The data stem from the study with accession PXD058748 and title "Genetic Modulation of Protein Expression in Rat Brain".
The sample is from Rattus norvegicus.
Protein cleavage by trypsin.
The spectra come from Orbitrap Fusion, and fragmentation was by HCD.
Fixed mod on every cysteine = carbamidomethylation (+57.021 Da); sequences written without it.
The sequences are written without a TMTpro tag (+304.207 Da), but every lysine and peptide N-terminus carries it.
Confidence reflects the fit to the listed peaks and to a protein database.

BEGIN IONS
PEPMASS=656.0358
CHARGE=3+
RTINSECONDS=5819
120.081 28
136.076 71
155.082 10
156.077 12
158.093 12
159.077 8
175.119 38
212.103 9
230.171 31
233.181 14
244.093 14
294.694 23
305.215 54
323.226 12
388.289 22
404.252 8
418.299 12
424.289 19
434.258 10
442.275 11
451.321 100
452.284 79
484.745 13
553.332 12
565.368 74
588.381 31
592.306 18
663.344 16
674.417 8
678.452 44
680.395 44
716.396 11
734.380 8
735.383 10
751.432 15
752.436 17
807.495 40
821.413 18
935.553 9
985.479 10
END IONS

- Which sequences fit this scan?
  1. FLLEAGADQEHK (prob. 0.99)

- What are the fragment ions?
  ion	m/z
F immonium	120.081
internal DQ	244.093
y2 2+	294.694
intact tag	305.215
a1	424.289
y1	451.321
b1	452.284
b2	565.368
y2	588.381
b3	678.452
b4	807.495
b6	935.553